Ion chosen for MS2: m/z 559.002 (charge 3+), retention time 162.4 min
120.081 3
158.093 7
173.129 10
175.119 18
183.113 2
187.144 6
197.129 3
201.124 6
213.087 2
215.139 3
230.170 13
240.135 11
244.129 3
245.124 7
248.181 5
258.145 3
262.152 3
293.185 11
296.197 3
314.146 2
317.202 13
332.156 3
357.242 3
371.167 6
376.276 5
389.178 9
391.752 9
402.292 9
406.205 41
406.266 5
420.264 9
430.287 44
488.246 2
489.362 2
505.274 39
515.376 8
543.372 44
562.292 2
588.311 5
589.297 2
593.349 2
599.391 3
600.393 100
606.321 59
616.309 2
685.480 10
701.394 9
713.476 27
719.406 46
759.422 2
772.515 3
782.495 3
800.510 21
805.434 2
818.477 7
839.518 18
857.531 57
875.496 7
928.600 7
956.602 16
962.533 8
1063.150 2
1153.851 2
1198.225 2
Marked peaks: y1+ +R 175.119, y2+ +S 262.152, y4+ +GS 406.205, y5+ +V 505.274, y6+ +T 606.321, y7+ +L 719.406, y8+ +V 818.477, y9+ +G 875.496, y10+ +S 962.533, b1+ +[TMT6plex]-S 317.202, b2+ +L 430.287, b3+ +I 543.372, b4+ +G 600.393, b5+ +L 713.476, b6+ +S 800.510, b7+ +G 857.531, b8+ +V 956.602, y1-NH3+ 158.093, y2-NH3+ 245.124, y3-NH3+ 332.156, y4-NH3+ 389.178, y5-NH3+ 488.246, y6-H2O+ 588.311, y6-NH3+ 589.297, y7-H2O+ 701.394, b6-H2O+ 782.495, b7-H2O+ 839.518, a2+ 402.292, a3+ 515.376, a5+ 685.480, a6+ 772.515, a8+ 928.600, int LS-CO 173.129, int LS-H2O 183.113, int LT-CO 187.144, int LT-H2O 197.129, int LS 201.124, int LT 215.139, int GLS-H2O 240.135, int SGV 244.129, int GLS 258.145, cleaved tag 230.170
Proposed peptide: [TMT6plex]-SLIGLSGVLTVGSSR
Assignment confidence: 99%
Elemental formula: C70[13C]4H132N19[15N]O23 | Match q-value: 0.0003 | Source protein: Stabilin-1 (STAB1, Q9NY15) | Residues: 1245-1259

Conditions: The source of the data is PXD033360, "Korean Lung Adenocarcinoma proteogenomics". organism=Homo sapiens. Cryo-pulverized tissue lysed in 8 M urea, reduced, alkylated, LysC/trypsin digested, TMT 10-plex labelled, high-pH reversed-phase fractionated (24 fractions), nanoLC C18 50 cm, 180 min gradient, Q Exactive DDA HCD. Recorded for this sample: material: lung tissue; clinical group: never-smoker lung adenocarcinoma without EGFR or ALK alteration; extract: tryptic peptides, high-pH reversed-phase fraction, global proteome; fraction: 5. The enzyme used for digestion was trypsin. Peptides were fragmented with HCD and the spectra were recorded on Q Exactive.